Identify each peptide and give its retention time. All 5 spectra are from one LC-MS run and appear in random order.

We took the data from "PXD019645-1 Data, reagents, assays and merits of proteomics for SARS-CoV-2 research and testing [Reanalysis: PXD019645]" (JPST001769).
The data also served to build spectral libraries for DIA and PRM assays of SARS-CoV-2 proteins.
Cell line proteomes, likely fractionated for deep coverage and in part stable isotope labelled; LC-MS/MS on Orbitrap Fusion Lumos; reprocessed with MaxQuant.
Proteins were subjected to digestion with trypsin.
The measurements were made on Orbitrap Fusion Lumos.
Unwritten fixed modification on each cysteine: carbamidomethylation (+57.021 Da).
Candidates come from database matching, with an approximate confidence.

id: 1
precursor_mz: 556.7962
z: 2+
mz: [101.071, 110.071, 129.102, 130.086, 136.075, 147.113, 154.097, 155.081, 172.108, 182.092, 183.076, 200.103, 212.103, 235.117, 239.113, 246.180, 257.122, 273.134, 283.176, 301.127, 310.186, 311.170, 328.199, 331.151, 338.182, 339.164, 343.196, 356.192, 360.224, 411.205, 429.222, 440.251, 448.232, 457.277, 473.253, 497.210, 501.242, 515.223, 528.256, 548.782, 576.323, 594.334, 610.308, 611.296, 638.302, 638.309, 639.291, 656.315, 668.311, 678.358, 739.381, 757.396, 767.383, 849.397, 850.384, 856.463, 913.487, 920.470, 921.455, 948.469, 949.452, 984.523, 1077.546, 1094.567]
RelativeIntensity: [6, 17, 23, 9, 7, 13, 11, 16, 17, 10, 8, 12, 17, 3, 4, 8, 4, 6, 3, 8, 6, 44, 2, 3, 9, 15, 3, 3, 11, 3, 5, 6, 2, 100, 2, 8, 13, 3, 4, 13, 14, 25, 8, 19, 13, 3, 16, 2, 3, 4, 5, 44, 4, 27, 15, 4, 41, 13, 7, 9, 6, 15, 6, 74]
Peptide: QAGVYHPNVK
Assignment confidence: very strong, 99%
Not ruled out: -
Ion assignments:
y1: 147.11
y2: 246.18
y3: 360.22
y4: 457.28
y5: 594.33
y6: 757.40
y7: 856.46
y8: 913.49
y9: 984.52
b2: 200.10
b3: 257.12
b4: 356.19
b6: 656.32
y1-H2O: 129.10
y1-NH3: 130.09
y3-NH3: 343.20
y4-NH3: 440.25
b2-H2O: 182.09
b2-NH3: 183.08
b3-H2O: 239.11
b4-H2O: 338.18
b4-NH3: 339.16
b5-H2O: 501.24
b6-H2O: 638.30
b6-NH3: 639.29
b8-H2O: 849.40
b8-NH3: 850.38
b9-H2O: 948.47
b9-NH3: 949.45
a1: 101.07
a2: 172.11
a4: 328.20
int PN: 212.10
int HP: 235.12
int YH-CO: 273.13
int YH: 301.13
int PNV: 311.17
int HPNV: 448.23
Imm-H: 110.07
Imm-Y: 136.08
tR = 3.6 min

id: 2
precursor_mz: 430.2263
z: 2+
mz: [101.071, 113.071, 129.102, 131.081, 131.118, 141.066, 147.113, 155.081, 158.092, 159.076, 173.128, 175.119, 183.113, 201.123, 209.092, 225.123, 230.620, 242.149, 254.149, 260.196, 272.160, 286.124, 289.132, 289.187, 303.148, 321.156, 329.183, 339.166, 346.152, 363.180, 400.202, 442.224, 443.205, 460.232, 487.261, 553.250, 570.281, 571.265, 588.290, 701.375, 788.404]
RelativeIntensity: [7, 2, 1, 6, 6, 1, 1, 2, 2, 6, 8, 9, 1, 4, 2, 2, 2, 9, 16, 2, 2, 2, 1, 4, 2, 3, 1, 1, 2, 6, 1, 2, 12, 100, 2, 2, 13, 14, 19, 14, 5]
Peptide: ASLQPGMR
Assignment confidence: very strong, 99%
Not ruled out: -
Ion assignments:
y1: 175.12
y3: 363.18
y4: 460.23
y4++: 230.62
y5: 588.29
y6: 701.38
y7: 788.40
b2: 159.08
b3: 272.16
y1-NH3: 158.09
y2-NH3: 289.13
y3-NH3: 346.15
y4-H2O: 442.22
y4-NH3: 443.21
y5-NH3: 571.27
b2-H2O: 141.07
b3-H2O: 254.15
a2: 131.08
int PG: 155.08
int SL-CO: 173.13
int SL-H2O: 183.11
int SL: 201.12
int LQ: 242.15
int SLQ: 329.18
Imm-Q: 101.07
tR = 5.0 min

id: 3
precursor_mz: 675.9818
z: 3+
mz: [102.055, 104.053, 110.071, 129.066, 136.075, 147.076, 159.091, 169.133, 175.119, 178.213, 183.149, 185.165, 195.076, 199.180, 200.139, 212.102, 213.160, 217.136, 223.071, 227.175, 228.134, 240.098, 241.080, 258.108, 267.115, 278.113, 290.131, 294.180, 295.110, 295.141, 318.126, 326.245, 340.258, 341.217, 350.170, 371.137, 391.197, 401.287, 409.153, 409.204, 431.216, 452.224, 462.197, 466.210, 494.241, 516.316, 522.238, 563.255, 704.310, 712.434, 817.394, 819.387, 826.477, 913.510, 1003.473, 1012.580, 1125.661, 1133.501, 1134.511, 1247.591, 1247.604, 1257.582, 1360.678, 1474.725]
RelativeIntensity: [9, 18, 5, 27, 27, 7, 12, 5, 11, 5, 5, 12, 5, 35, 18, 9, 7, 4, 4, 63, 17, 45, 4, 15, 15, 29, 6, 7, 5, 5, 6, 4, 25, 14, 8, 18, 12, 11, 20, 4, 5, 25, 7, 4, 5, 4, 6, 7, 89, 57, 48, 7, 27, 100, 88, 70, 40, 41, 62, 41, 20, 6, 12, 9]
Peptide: EQMYNILMWIHDNYR
Assignment confidence: very strong, 99%
Not ruled out: -
Ion assignments:
y1: 175.12
y3: 452.22
y5: 704.31
y6: 817.39
y6++: 409.20
y7: 1003.47
y8: 1134.51
y9: 1247.60
y10: 1360.68
y11: 1474.73
b2: 258.11
b2-H2O: 240.10
b2-NH3: 241.08
b3-H2O: 371.14
a1: 102.06
int NIL: 341.22
int YNI: 391.20
int MYN: 409.15
int MYNI: 522.24
Imm-M: 104.05
Imm-H: 110.07
Imm-Y: 136.08
Imm-W: 159.09
tR = 15.1 min

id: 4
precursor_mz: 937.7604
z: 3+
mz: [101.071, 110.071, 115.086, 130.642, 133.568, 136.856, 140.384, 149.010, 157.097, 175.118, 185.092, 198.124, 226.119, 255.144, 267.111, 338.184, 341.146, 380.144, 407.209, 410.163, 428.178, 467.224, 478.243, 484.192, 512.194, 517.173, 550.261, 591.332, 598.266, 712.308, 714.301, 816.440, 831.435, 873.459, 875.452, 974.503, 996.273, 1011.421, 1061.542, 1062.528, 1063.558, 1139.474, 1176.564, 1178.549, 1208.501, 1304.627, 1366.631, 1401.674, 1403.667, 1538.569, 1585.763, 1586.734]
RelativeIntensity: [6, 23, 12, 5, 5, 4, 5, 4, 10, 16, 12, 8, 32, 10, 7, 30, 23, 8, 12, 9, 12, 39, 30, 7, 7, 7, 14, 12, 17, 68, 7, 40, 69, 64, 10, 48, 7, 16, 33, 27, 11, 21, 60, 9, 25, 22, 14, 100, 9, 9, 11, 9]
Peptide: SLHEMNPSDQSPSPQDSTGPQLATMR
Assignment confidence: very strong, 99%
Not ruled out: -
Ion assignments:
y1: 175.12
y3: 407.21
y4: 478.24
y5: 591.33
y7: 816.44
y8: 873.46
y9: 974.50
y10: 1061.54
y11: 1176.56
y12: 1304.63
y13: 1401.67
y15: 1585.76
b3: 338.18
b4: 467.22
b5: 598.27
b6: 712.31
b9: 1011.42
b10: 1139.47
b11-H2O: 1208.50
int PS-CO: 157.10
int PS: 185.09
int PQ-CO: 198.12
int PQ: 226.12
int HE: 267.11
int PQD: 341.15
int PSDQ: 428.18
int HEMN: 512.19
Imm-Q: 101.07
Imm-H: 110.07
tR = 8.6 min

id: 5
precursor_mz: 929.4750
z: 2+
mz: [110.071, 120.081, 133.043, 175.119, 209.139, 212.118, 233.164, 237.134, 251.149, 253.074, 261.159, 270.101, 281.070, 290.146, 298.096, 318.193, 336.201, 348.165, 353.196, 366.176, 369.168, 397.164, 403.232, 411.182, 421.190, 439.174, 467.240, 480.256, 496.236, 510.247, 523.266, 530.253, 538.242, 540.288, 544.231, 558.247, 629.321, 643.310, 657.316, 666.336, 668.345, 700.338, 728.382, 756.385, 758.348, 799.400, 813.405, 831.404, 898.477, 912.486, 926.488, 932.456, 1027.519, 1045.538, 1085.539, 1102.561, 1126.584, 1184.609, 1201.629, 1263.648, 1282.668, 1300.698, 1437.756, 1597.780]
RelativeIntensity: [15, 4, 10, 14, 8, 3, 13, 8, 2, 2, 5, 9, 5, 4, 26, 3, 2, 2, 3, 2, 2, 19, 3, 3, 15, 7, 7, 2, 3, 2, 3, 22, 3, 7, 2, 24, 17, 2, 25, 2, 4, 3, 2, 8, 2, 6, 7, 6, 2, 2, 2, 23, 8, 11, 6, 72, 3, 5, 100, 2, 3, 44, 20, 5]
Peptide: FICHVVGITYQHIDR
Assignment confidence: very strong, 99%
Not ruled out: -
Ion assignments:
y1: 175.12
y2: 290.15
y3: 403.23
y4: 540.29
y5: 668.35
y6: 831.40
y7: 932.46
y8: 1045.54
y9: 1102.56
y10: 1201.63
y11: 1300.70
y12: 1437.76
y13: 1597.78
y13++: 799.40
b2: 261.16
b3: 421.19
b4: 558.25
b5: 657.32
b6: 756.39
b7: 813.41
b8: 926.49
y9-NH3: 1085.54
y10-NH3: 1184.61
a2: 233.16
a4: 530.25
a5: 629.32
int HV-CO: 209.14
int HV: 237.13
int HI: 251.15
int CH-CO: 270.10
int CH: 298.10
int HVV: 336.20
int HID: 366.18
int CHV: 397.16
int ICH: 411.18
int CHVV: 496.24
int ICHV: 510.25
Imm-H: 110.07
Imm-F: 120.08
Imm-C(cam): 133.04
tR = 8.4 min